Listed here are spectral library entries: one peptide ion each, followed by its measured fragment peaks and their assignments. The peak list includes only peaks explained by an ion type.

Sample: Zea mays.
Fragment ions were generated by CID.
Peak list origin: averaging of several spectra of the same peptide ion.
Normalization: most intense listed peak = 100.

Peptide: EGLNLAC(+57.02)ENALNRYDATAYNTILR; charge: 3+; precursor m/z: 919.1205
    282.146 [44.2] <b3-H2O>
    288.201 [20.2] <y2>
    300.155 [61.4] <b3>
    396.188 [93.9] <b4-H2O>
    397.167 [21.6] <b4-NH3>
    414.195 [62.8] <b4>
    499.288 [25.8] <a5>
    509.273 [95.7] <b5-H2O>
    527.284 [70.5] <b5>
    580.312 [16.5] <b6-H2O>
    598.316 [28.9] <b6>
    616.374 [25.3] <y5>
    779.435 [20.8] <y6>
    785.899 [26.6] <y13++>
    786.403 [29.8] <y13++ M+1>
    934.993 [22.7] <y16++>
    935.481 [32.3] <y16++ M+1>
    951.528 [25.0] <y8>
    999.507 [37.8] <y17++>
    1022.568 [34.2] <y9>
    1079.521 [100.0] <y18++>
    1115.035 [88.4] <y19++>
    1171.582 [34.0] <y20++>
Match probability: 99%

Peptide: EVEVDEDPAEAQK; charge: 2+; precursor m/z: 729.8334
    201.119 [8.2] <a2>
    211.104 [5.4] <b2-H2O>
    229.114 [9.3] <b2>
    340.144 [20.2] <b3-H2O>
    346.202 [12.7] <y3>
    358.154 [34.7] <b3>
    429.225 [5.9] <a4>
    439.210 [13.0] <b4-H2O>
    457.223 [11.4] <b4>
    459.166 [5.5] <int(VDED)>
    473.180 [4.0] <int(EVDE)>
    475.243 [8.5] <y4>
    546.280 [5.6] <y5>
    551.247 [6.7] <y10++>
    554.237 [9.8] <b5-H2O>
    572.246 [9.5] <b5>
    615.768 [13.4] <y11++>
    643.330 [77.1] <y6>
    665.303 [4.3] <y12++>
    683.277 [5.1] <b6-H2O>
    701.287 [7.1] <b6>
    720.818 [8.5] <p-H2O++>
    758.355 [49.1] <y7>
    816.314 [10.2] <b7>
    869.384 [5.5] <y8-H2O>
    887.397 [39.2] <y8>
    1002.422 [100.0] <y9>
    1101.490 [39.9] <y10>
    1113.441 [4.0] <b10>
    1212.524 [3.7] <y11-H2O>
    1230.531 [28.9] <y11>
Match probability: 99%

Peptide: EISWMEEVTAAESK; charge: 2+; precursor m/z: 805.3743
    215.134 [19.3] <a2>
    243.129 [11.5] <b2>
    274.113 [11.7] <int(SW)>
    312.149 [15.7] <b3-H2O>
    330.159 [16.9] <b3>
    363.181 [11.3] <y3>
    434.217 [18.9] <y4>
    488.242 [12.9] <a4>
    498.228 [42.5] <b4-H2O>
    505.253 [21.8] <y5>
    516.237 [16.3] <b4>
    534.194 [12.3] <int(SWME)>
    606.300 [51.6] <y6>
    629.266 [16.5] <b5-H2O>
    632.276 [8.4] <y11-NH3++>
    640.786 [15.8] <y11++>
    647.276 [15.0] <b5>
    684.301 [20.7] <y12++>
    687.357 [7.9] <y7-H2O>
    705.369 [40.1] <y7>
    758.310 [12.9] <b6-H2O>
    796.360 [11.2] <p-H2O++>
    834.410 [54.7] <y8>
    887.348 [10.3] <b7-H2O>
    905.359 [9.0] <b7>
    945.441 [9.8] <y9-H2O>
    963.450 [100.0] <y9>
    1004.427 [7.8] <b8>
    1094.490 [83.0] <y10>
    1280.568 [15.3] <y11>
    1367.600 [23.3] <y12>
Match probability: 99%

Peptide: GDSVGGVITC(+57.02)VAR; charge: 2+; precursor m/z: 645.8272
    242.072 [5.6] <b3-H2O>
    246.152 [1.9] <y2>
    260.082 [8.7] <b3>
    331.154 [5.2] <a4>
    341.139 [7.9] <b4-H2O>
    345.218 [2.3] <y3>
    359.148 [2.8] <b4>
    398.160 [3.1] <b5-H2O>
    416.170 [3.2] <b5>
    455.181 [2.4] <b6-H2O>
    473.192 [4.0] <b6>
    505.247 [8.7] <y4>
    516.277 [2.5] <y10++>
    544.263 [5.7] <a7>
    554.248 [6.3] <b7-H2O>
    572.258 [7.6] <b7>
    606.293 [31.2] <y5>
    636.815 [4.3] <p-H2O++>
    667.332 [2.2] <b8-H2O>
    685.341 [4.0] <b8>
    719.376 [56.2] <y6>
    818.443 [15.8] <y7>
    875.464 [33.5] <y8>
    932.485 [100.0] <y9>
    1031.553 [5.8] <y10>
    1118.580 [2.0] <y11>
Match probability: 99%